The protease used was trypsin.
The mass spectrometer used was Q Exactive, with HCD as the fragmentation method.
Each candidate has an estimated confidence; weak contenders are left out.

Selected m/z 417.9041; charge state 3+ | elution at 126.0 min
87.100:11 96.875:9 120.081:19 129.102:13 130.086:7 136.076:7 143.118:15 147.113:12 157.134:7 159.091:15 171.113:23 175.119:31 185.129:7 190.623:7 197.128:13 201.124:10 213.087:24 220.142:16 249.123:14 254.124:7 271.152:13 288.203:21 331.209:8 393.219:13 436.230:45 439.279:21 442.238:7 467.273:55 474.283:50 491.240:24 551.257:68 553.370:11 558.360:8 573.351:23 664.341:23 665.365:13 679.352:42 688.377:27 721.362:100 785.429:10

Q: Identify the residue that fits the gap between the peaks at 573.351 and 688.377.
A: The interval measures 115.026 and matches aspartate (D), residue mass 115.027.

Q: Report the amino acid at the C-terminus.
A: Arginine, symbol R.

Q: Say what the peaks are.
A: y1 +R = 175.119, y2 +L = 288.203, y3 +W = 474.283, y4 +V = 573.351, y5 +D = 688.377, y6 +P = 785.429, y6^2+ = 393.219, b2 +NR = 271.152, b4 +PV = 467.273, b6 +PD = 679.352, b2-17 = 254.124, a4 = 439.279, Imm-W = 159.091

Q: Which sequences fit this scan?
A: {"NRPVPDVWLR": "confident, 99%"}

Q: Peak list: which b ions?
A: b2, b4 and b6.

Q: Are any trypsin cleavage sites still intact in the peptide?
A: No site was missed.

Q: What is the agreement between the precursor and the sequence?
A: The computed m/z is 417.9034; the error is therefore +1.7 ppm.